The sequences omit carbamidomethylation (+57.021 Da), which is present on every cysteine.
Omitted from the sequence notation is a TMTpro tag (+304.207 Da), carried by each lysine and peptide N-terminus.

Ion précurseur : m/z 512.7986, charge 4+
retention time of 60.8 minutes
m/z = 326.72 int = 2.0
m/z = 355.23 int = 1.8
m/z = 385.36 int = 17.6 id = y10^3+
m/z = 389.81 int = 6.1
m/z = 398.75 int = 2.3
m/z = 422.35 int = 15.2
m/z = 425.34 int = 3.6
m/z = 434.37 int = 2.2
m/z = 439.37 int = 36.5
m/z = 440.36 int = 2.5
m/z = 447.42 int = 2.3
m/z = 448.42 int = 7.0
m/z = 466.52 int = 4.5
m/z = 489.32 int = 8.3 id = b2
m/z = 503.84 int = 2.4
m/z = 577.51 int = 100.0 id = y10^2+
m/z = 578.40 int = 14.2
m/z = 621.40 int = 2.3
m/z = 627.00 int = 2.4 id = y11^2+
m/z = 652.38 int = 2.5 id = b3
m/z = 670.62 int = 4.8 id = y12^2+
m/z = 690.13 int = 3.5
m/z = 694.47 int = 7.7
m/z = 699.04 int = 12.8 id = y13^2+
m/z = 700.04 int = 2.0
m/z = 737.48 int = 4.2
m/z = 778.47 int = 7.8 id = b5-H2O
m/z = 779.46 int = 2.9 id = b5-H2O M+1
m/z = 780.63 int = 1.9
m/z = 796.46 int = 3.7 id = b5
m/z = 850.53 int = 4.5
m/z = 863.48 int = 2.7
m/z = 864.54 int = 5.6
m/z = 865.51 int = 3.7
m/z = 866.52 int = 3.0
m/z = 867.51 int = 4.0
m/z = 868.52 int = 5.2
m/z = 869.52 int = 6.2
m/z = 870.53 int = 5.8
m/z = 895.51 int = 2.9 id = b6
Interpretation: ALYGSVPVLLAHNPHR - highly likely, 90%
Mods: only the fixed ones | Molecular formula: C88[13C]7H151N25[15N]2O23 | Intensity explained: 50% | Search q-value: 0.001 | From protein: Neutral alpha-glucosidase AB (GANAB, Q14697) | Location: 294-309 | Organism: Homo sapiens | Termini: one end was not made by the enzyme | Order not shown by the fragments: A1-L2, P7-R16

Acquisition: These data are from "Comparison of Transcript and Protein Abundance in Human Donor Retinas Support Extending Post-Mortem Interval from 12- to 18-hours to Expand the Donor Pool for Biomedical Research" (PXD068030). The sample material stems from Homo sapiens. Sample conditions: material: retina (macular punch inferior to fovea); mixed in multiplex: post-mortem interval 12 h and 18 h, 7 donors; fraction: high pH fraction 33% acetonitrile. Proteins were proteolysed with trypsin. Spectra were recorded on Orbitrap Eclipse using CID fragmentation. Fragment masses are of low resolution, good to about 0.5 m/z.